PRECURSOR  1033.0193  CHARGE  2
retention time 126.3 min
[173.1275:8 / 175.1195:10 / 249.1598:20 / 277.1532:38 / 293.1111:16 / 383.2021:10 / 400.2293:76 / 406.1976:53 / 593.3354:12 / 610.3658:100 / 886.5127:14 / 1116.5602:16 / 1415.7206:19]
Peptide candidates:
* IYELMEAVDDYIPIPQR	99%
Mods: none | Monoisotopic mass: 2064.0238 Da | Precursor error: +0.1 ppm | Share of listed intensity explained: 98% | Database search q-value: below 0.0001 | Protein match: Elongation factor Tu, chloroplastic (TUFB1, P46280) | Protein's organism: Glycine max | Order not fixed by the main ion series: I1-Y2, L4-M5, E6-V8, Y11-I12, P13-I14, P15-Q16
Fragment matches: {"y1": 175.1195, "a2": 249.1598, "b2": 277.1532, "internal YE": 293.1111, "y3-NH3": 383.2021, "y3": 400.2293, "b3": 406.1976, "y5-NH3": 593.3354, "y5": 610.3658, "y7": 886.5127, "y9": 1116.5602, "y12": 1415.7206}

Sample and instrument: The sample comes from Glycine max. Experimental condition: material: leaf; setting: growth chamber, vermiculite; time: 28 days after planting. Protease used: trypsin. Analysis was carried out on Q Exactive HF.